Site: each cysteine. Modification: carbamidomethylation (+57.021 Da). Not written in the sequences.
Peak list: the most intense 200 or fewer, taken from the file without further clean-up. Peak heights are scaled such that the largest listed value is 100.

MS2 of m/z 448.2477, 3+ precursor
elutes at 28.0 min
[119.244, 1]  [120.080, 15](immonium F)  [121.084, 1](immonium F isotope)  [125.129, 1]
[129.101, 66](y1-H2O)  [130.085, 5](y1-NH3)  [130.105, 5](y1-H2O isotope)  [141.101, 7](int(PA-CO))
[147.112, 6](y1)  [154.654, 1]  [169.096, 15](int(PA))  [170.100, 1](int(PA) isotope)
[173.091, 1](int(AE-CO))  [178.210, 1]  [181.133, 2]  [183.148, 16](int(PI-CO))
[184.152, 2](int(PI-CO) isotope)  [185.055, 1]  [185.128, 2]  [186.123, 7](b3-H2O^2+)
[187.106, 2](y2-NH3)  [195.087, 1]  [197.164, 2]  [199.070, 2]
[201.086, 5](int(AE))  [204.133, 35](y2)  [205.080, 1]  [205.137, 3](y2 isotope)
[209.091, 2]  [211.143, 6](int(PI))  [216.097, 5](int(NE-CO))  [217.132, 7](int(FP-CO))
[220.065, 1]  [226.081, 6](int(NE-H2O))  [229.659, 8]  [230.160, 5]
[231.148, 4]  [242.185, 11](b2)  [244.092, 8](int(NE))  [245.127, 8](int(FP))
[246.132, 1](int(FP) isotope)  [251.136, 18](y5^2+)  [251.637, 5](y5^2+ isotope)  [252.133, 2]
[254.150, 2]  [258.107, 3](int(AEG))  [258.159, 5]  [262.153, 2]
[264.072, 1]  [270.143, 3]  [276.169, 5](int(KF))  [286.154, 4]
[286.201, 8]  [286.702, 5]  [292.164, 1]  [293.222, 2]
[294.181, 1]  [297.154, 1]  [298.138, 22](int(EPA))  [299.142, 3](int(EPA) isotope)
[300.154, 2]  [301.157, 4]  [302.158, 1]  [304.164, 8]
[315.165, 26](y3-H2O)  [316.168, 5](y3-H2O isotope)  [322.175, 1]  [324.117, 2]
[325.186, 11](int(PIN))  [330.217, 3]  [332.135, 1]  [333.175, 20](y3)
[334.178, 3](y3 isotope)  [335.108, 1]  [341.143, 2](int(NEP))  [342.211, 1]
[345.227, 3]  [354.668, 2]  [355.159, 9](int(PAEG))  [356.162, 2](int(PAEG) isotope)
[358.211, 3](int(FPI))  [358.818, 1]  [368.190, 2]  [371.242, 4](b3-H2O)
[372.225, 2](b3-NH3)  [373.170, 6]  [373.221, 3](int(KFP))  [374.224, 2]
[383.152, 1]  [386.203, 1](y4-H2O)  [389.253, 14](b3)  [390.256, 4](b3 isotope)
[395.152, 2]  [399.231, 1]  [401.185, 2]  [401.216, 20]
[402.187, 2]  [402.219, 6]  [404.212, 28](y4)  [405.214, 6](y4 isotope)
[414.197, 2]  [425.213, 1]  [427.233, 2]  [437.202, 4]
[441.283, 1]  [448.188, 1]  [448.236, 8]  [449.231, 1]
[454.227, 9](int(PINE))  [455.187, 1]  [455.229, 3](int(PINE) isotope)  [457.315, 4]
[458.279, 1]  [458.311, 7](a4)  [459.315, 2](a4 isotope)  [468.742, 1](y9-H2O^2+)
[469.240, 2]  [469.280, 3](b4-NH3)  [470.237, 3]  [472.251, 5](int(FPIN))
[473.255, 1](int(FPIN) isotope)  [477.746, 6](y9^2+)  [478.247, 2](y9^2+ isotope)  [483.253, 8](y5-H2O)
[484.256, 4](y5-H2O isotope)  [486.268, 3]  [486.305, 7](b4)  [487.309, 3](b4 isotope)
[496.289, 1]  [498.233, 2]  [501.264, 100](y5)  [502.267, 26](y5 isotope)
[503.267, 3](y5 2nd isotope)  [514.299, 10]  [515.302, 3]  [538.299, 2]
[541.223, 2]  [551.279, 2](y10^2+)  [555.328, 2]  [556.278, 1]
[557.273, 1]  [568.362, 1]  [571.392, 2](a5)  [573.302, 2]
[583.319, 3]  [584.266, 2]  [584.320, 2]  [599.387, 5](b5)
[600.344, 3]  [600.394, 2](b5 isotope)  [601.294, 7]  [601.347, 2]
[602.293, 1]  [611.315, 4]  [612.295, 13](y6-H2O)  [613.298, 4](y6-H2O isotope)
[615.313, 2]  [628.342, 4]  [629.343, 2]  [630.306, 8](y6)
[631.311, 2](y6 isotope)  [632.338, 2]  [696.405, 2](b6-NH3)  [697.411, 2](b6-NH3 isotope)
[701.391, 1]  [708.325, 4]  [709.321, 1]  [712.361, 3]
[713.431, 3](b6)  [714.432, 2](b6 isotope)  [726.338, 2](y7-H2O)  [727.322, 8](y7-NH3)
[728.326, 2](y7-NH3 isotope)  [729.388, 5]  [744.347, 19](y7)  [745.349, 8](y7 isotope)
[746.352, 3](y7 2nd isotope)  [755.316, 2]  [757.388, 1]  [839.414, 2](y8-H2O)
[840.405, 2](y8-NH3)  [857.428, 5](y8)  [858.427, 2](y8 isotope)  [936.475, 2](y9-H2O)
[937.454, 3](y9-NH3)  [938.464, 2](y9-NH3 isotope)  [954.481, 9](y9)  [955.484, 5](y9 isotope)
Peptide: IKFPINEPAEGK
Conf.: 0.99
Modifications: none
Mass error: -5.9 ppm
Share of listed intensity explained: 74%
Backbone bonds with an ion: 10 of 11
Protein match: 4-hydroxyphenylpyruvate dioxygenase (Fjoh_0729, A5FM06)
Residues: 240-251
Observed mass: 1341.721 Da

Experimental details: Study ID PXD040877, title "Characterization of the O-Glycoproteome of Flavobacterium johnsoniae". The sample derives from Flavobacterium johnsoniae UW101. Peptides were produced with trypsin as the protease. The experiment used Orbitrap Fusion Lumos as its mass spectrometer.